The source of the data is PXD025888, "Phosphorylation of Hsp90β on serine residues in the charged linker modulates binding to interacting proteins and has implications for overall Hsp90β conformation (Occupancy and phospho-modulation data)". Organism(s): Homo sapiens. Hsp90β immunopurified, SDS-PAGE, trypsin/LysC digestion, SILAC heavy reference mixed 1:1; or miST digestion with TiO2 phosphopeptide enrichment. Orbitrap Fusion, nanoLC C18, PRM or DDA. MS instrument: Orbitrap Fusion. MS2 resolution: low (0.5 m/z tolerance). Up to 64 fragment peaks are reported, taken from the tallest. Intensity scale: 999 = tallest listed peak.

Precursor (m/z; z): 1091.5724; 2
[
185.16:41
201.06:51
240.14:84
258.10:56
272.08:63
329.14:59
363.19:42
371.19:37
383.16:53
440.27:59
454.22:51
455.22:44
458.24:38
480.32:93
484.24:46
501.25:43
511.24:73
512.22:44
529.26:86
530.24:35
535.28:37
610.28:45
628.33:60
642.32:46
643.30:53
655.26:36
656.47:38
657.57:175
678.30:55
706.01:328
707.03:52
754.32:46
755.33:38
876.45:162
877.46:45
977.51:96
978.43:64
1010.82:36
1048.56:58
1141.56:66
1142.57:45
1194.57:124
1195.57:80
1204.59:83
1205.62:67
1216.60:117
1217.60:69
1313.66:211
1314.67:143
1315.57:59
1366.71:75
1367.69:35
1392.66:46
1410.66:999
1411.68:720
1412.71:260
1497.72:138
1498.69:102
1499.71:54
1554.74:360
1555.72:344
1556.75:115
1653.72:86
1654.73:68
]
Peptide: GSLAEAVGSPPPAATPTPTPPTR[+10.0083] - 99%
Modified residues: a heavy SILAC label on R23; Chemical formula: C89[13C]6H154N22[15N]4O32; Calculated monoisotopic mass: 2181.1305 Da; Mass error: -0.1 ppm; Intensity explained: 75%; Residues whose order the peaks leave open: G1-L3, P12-A13, P16-T17, P18-T19, P21-T22
Interpreted peaks: y1 (185.16) | b3-H2O (240.14) | b3 (258.10) | b4 (329.14) | y3 (383.16) | b5-H2O (440.27) | b5 (458.24) | y4 (480.32) | a6 (501.25) | b6-H2O (511.24) | b6 (529.26) | b6 M+1 (530.24) | b7-H2O (610.28) | b7 (628.33) | y13++ (657.57) | y6 (678.30) | y14++ (706.01) | b9-H2O (754.32) | y8 (876.45) | y8 M+1 (877.46) | y9 (977.51) | y9 M+1 (978.43) | y10 (1048.56) | y12 (1216.60) | y12 M+1 (1217.60) | y13 (1313.66) | y13 M+1 (1314.67) | y14-H2O (1392.66) | y14 (1410.66) | y14 M+1 (1411.68) | y15 (1497.72) | y15 M+1 (1498.69) | y16 (1554.74) | y16 M+1 (1555.72) | y17 (1653.72) | y17 M+1 (1654.73)